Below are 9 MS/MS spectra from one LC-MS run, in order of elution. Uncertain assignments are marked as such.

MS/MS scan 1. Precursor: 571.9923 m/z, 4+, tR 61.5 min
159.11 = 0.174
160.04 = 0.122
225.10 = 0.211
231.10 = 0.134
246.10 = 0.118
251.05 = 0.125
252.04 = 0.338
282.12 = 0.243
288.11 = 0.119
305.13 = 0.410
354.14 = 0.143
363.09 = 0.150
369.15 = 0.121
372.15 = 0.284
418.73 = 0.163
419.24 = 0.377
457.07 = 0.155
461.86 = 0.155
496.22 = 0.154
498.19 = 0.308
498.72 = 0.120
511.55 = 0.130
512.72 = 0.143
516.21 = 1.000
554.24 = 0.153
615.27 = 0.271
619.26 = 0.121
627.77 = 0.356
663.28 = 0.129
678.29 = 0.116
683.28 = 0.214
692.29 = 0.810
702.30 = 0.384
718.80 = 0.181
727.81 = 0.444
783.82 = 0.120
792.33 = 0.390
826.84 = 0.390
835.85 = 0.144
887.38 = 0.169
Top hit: TEH[+57.0215]THSHHTEEAESVGSHSE
Posterior probability: 0.20
Next best: TEHTH[+57.0215]SHHTEEAESVGSHSE (confidence 0.20); [+57.0215]-TEHTHSHHTEEAESVGSHSE (confidence 0.15); TEHTHSH[+57.0215]HTEEAESVGSHSE (confidence 0.10); something unlisted (confidence 0.35)
Neutral mass: 2283.940 Da
Ions assigned for the first candidate: {"int(HS)": 225.10, "b2": 231.10, "int(GSH)": 282.12, "y3-H2O": 354.14, "int(GSHS)": 369.15, "y3": 372.15, "b11^3": 461.86, "y5-H2O": 498.19, "b8^2": 512.72, "y5": 516.21, "b9-H2O^2": 554.24, "y6": 615.27, "b10^2": 627.77, "b5": 663.28, "b11-H2O^2": 683.28, "b11^2": 692.29, "y7": 702.30, "b12-H2O^2": 718.80, "b12^2": 727.81, "b13^2": 792.33, "b14-H2O^2": 826.84, "b14^2": 835.85, "b7": 887.38}

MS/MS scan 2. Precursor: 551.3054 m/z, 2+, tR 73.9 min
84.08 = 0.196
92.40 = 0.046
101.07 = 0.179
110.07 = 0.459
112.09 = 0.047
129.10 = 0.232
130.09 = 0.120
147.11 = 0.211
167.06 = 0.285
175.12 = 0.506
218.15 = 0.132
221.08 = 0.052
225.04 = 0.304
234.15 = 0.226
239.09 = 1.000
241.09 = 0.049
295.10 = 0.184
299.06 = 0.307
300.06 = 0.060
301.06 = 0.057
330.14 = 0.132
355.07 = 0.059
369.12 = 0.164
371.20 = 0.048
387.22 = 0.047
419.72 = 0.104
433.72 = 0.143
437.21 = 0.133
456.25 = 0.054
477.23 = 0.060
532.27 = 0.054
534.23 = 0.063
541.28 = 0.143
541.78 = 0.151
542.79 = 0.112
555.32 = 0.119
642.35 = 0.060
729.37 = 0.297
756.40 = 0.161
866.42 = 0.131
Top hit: [+57.0215]-RLEVSNQAK
Posterior probability: 0.25
Next best: RLE[+57.0215]VSNQAK (confidence 0.15); something unlisted (confidence 0.60)
Neutral mass: 1100.596 Da
Ions assigned for the first candidate: {"imm K-NH3": 84.08, "imm Q": 101.07, "imm R-NH3": 112.09, "y1-H2O": 129.10, "y1-NH3": 130.09, "y1": 147.11, "y2": 218.15, "b3": 456.25, "p-NH3^2": 542.79, "b4": 555.32, "b5": 642.35, "b6": 756.40}

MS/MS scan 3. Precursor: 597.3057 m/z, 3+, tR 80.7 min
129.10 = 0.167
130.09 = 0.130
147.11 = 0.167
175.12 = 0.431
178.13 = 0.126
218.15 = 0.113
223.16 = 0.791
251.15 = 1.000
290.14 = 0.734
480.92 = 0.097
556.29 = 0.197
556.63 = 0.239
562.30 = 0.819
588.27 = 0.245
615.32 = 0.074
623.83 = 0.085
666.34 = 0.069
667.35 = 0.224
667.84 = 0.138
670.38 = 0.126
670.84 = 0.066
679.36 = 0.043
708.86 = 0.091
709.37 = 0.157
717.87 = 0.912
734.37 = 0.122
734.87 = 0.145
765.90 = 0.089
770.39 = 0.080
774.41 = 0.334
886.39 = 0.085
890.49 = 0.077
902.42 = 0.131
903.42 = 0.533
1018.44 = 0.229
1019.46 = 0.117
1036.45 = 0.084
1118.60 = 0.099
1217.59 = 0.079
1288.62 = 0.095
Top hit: HLTSQVEH[+57.0215]MPLNQAK
Posterior probability: 0.25
Next best: HLTSQVE[+57.0215]HMPLNQAK (confidence 0.10); HLTSQVEHM[+57.0215]PLNQAK (confidence 0.05); something unlisted (confidence 0.60)
Neutral mass: 1788.895 Da
Ions assigned for the first candidate: {"y1-H2O": 129.10, "y1-NH3": 130.09, "y1": 147.11, "y2": 218.15, "a2": 223.16, "b2": 251.15, "y11-H2O^2": 667.35, "y6": 670.38, "y13^2": 770.39, "b10": 1217.59}

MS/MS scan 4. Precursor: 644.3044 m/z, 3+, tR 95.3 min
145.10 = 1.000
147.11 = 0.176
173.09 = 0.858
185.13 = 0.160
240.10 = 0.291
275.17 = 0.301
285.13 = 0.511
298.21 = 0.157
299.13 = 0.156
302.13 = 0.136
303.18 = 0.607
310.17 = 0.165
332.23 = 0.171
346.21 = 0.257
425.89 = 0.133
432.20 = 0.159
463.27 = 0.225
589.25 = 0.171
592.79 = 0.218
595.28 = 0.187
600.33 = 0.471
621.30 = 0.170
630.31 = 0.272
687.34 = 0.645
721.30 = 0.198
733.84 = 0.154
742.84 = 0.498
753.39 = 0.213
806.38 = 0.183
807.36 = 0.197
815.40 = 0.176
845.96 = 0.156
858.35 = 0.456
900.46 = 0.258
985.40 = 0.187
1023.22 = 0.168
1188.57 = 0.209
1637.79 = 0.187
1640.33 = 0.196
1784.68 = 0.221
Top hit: TAEQQNASDAEVSHMK[+57.0215]K
Posterior probability: 0.75
Next best: something unlisted (confidence 0.25)
Neutral mass: 1929.891 Da
Ions assigned: {"a2": 145.10, "y1": 147.11, "b2": 173.09, "b3": 302.13, "y2": 332.23, "y3": 463.27, "y4": 600.33, "y11-H2O^2": 621.30, "y11^2": 630.31, "y13-NH3^2": 742.84, "y14-H2O^2": 806.38, "y10": 1188.57}

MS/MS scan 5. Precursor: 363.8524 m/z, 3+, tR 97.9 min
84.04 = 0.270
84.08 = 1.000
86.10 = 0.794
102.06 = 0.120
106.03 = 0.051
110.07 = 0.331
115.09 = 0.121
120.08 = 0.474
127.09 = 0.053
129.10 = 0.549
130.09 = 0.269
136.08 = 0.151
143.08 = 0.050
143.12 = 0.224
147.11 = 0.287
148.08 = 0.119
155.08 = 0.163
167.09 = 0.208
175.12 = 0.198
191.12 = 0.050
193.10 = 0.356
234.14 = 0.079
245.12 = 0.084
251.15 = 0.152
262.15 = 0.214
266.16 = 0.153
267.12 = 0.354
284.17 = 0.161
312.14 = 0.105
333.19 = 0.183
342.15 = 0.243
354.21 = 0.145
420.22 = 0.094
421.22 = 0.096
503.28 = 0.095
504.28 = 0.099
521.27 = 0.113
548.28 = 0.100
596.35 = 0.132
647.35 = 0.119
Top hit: TFH[+57.0215]VGGTASR
Posterior probability: 0.75
Next best: something unlisted (confidence 0.25)
Neutral mass: 1088.535 Da
Ions assigned: {"imm H": 110.07, "imm F": 120.08, "y1": 175.12, "y2-NH3": 245.12, "y2": 262.15, "y3": 333.19, "y8^2": 421.22, "y6": 548.28, "y7": 647.35}

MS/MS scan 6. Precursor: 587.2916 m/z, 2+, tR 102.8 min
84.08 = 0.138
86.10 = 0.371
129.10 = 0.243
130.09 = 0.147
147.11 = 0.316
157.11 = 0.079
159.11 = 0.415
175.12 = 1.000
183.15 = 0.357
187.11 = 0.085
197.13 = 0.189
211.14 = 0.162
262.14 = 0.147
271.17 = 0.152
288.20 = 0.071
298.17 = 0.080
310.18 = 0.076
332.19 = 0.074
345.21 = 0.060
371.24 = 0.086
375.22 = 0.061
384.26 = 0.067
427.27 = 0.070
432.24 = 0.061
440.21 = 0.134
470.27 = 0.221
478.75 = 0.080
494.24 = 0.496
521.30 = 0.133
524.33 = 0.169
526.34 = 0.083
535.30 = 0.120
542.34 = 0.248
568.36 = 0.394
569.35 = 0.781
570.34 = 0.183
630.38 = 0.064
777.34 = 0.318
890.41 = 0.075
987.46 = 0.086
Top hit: SVPLSQN[+0.9840]DGQK
Posterior probability: 0.70
Next best: SVPLSQ[+0.9840]NDGQK (confidence 0.25)
Protein: Urease accessory protein UreF (ureF, Q09065); Neutral mass: 1172.569 Da
Ions assigned for the first candidate: {"imm K-NH3": 84.08, "imm L/I": 86.10, "y1-H2O": 129.10, "y1-NH3": 130.09, "y1": 147.11, "a2": 159.11, "b2": 187.11, "int(PLS)": 298.17, "y3": 332.19, "y9^2": 494.24, "y7": 777.34, "y8": 890.41, "y9": 987.46}

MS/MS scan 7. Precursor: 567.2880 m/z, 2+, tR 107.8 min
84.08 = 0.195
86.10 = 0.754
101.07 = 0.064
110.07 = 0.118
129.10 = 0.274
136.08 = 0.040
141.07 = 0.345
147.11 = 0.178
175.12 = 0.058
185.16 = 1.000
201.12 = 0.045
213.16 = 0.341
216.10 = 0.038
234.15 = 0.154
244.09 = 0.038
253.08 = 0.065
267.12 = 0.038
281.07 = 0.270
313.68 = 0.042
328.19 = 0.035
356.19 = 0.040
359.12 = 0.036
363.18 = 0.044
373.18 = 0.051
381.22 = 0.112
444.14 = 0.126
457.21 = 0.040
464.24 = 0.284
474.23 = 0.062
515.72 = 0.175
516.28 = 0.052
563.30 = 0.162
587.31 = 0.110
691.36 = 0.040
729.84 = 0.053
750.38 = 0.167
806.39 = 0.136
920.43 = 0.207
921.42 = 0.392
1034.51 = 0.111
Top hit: VLDN[+0.9840]QVTESK
Posterior probability: 0.98
Modified residues: deamidation on N4; Monoisotopic mass: 1132.5612 Da; Mass error: +0.2 ppm; Share of listed intensity explained: 67%; Neutral mass: 1132.561 Da; Residues whose order the peaks leave open: none
Ions assigned: {"imm K-NH3": 84.08, "imm L/I": 86.10, "imm Q": 101.07, "y1-H2O": 129.10, "y1": 147.11, "a2": 185.16, "int(VT)": 201.12, "b2": 213.16, "int(N[+0.9840]Q-CO)": 216.10, "y2": 234.15, "int(N[+0.9840]Q)": 244.09, "b3": 328.19, "int(DN[+0.9840]Q)": 359.12, "y3": 363.18, "y4": 464.24, "y5": 563.30, "y6": 691.36, "y7": 806.39, "y8": 921.42, "y9": 1034.51}

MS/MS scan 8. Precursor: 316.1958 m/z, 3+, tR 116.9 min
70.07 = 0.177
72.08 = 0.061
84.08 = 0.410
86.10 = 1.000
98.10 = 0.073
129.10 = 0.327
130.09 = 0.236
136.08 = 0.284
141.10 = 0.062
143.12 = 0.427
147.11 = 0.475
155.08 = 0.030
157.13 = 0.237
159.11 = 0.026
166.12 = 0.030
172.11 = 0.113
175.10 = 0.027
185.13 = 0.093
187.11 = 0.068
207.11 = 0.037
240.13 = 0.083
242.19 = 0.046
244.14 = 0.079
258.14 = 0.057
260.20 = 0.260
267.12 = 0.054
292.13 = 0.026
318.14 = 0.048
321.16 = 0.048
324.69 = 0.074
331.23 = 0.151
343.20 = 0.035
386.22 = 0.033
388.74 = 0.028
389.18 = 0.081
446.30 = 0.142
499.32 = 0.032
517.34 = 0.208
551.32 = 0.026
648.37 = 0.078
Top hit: [+57.0215]-LKPGYAIK
Posterior probability: 0.85
Next best: something unlisted (confidence 0.15)
Modified residues: carbamidomethylation on the N-terminus; Monoisotopic mass: 945.5648 Da; Mass error: +0.9 ppm; Share of listed intensity explained: 80%; Protein: Small ribosomal subunit protein bS1 (rpsA, P56008); Neutral mass: 945.566 Da; Residues whose order the peaks leave open: G4-Y5
Ions assigned: {"imm P": 70.07, "imm K-NH3": 84.08, "imm L/I": 86.10, "y1-H2O": 129.10, "y1-NH3": 130.09, "imm Y": 136.08, "b2-H2O^2": 141.10, "a1": 143.12, "y1": 147.11, "int(PG)": 155.08, "int(AI-CO)": 157.13, "y3^2": 166.12, "int(AI)": 185.13, "y2-H2O": 242.19, "y2": 260.20, "int(GYA)": 292.13, "int(PGY)": 318.14, "y6^2": 324.69, "y3": 331.23, "y7^2": 388.74, "int(PGYA)": 389.18, "y5": 551.32, "y6": 648.37}

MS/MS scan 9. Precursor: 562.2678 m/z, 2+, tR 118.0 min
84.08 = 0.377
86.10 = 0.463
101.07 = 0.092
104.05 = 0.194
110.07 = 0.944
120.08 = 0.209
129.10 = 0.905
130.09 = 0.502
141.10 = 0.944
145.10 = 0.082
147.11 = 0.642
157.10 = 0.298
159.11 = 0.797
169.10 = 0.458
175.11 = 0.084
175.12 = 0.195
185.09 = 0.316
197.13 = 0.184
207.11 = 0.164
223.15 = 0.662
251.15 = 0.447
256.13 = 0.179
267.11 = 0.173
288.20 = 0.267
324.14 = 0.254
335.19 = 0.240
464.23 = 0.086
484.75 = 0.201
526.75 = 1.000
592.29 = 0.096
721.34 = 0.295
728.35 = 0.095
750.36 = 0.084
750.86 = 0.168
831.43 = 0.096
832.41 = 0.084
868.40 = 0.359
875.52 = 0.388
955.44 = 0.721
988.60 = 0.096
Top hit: APSFEQQ[+0.9840]STK
Posterior probability: 0.80
Next best: APSFEQ[+0.9840]QSTK (confidence 0.15)
Protein: ATP synthase subunit beta (atpD, P55988); Neutral mass: 1122.521 Da
Ions assigned for the first candidate: {"imm K-NH3": 84.08, "imm Q": 101.07, "imm F": 120.08, "y1-H2O": 129.10, "y1-NH3": 130.09, "a2": 141.10, "y1": 147.11, "int(PS-CO)": 157.10, "b2": 169.10, "int(PS)": 185.09, "b3": 256.13, "y3": 335.19, "y4": 464.23, "y9^2": 526.75, "y5": 592.29, "y6": 721.34, "y7": 868.40, "y8": 955.44}

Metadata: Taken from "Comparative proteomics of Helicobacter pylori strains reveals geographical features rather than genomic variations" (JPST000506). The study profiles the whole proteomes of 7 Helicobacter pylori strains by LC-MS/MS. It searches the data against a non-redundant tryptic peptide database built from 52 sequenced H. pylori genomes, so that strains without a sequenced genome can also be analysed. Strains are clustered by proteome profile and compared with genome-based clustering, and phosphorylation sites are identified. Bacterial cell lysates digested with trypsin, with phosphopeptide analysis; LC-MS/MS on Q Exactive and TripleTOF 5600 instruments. Sample conditions: organism: Helicobacter pylori. Proteins were subjected to digestion with trypsin.